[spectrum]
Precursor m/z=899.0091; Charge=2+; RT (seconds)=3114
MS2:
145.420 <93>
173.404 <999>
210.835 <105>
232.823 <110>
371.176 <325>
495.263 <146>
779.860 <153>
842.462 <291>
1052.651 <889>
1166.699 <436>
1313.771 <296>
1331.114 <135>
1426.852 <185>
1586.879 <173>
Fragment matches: y9 (1052.651), y10 +N (1166.699), y11 +F (1313.771), y12 +L (1426.852), y13 +C(+57.02) (1586.879), y14++ +P (842.462), b3 +IPC(+57.02) (371.176)
ID: IPC(+57.02)LFNPAELLLQLR [high]
Molecular formula: C83H137N21O21S
Bond coverage: 6 of 14
Residues the ladder does not order: P7-R15

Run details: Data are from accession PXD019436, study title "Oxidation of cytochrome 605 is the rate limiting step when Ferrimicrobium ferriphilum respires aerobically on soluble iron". The specimen is from Ferrimicrobium acidiphilum DSM 19497. Enzyme used for proteolysis: trypsin. Data were collected with HCD fragmentation on Orbitrap Fusion.